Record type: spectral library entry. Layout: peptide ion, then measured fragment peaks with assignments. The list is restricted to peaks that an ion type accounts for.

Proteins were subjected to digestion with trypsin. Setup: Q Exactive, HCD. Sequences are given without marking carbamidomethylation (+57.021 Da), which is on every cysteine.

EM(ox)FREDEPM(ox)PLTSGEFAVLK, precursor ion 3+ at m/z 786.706
120.081 272 F immonium
129.102 431 y1-H2O+
130.086 166 y1-NH3+
147.113 354 y1+
259.074 152 b2-H2O+
260.196 281 y2+
294.181 133 int PLT-H2O
312.191 196 int PLT
525.713 310 b8++
572.320 217 y11-H2O++
577.370 180 y5+
581.325 169 y11++
760.325 228 b6-CH4SO+
806.306 273 b6-H2O+
824.316 318 b6+
850.465 428 y8+
889.369 267 b7-CH4SO+
935.355 472 b7-H2O+
951.513 913 y9+
953.359 999 b7+
1064.592 162 y10+
1133.457 349 b9-CH4SO+
1161.648 946 y11+
1197.452 462 b9+
How sure: firm

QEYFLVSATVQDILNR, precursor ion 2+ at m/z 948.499
120.081 293 F immonium
136.075 247 Y immonium
175.119 83 y1+
230.113 104 a2+
233.164 30 int FL-CO
240.097 143 b2-H2O+
241.081 71 b2-NH3+
258.108 313 b2+
261.159 50 int FL
272.135 25 y2-NH3+
283.144 63 int YF-CO
289.161 57 y2+
293.112 49 int EY
311.138 103 int YF
357.177 26 int QDI
402.245 89 y3+
403.160 125 b3-H2O+
404.144 238 b3-NH3+
421.171 330 b3+
424.223 60 int YFL
440.181 70 int EYF
515.330 243 y4+
540.243 32 a4+
550.228 116 b4-H2O+
551.214 281 b4-NH3+
568.239 102 b4+
630.356 80 y5+
653.330 52 a5+
663.310 86 b5-H2O+
664.301 102 b5-NH3+
681.327 52 b5+
758.414 130 y6+
762.380 47 b6-H2O+
857.480 122 y7+
939.488 48 precursor-H2O++
958.530 263 y8+
1029.566 279 y9+
1098.594 51 y10-H2O+
1116.599 999 y10+
1197.656 25 y11-H2O+
1198.653 31 y11-H2O+ 13C
1215.666 530 y11+
1328.749 260 y12+
1475.821 151 y13+
1638.886 88 y14+
How sure: firm

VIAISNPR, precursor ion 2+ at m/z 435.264
112.087 62 R-NH3 immonium
129.113 24 R immonium
157.108 40 y1-H2O+
157.133 93 int IA-CO
158.092 80 y1-NH3+
173.127 24 int IS-CO
175.119 439 y1+
185.128 56 int IA
185.164 585 a2+
201.123 26 int IS
213.159 196 b2+
254.161 35 y2-H2O+
255.144 190 y2-NH3+
272.170 84 y2+
284.196 53 b3+
369.186 41 y3-NH3+
473.245 194 y4+
586.330 171 y5+
657.366 999 y6+
770.448 58 y7+
How sure: firm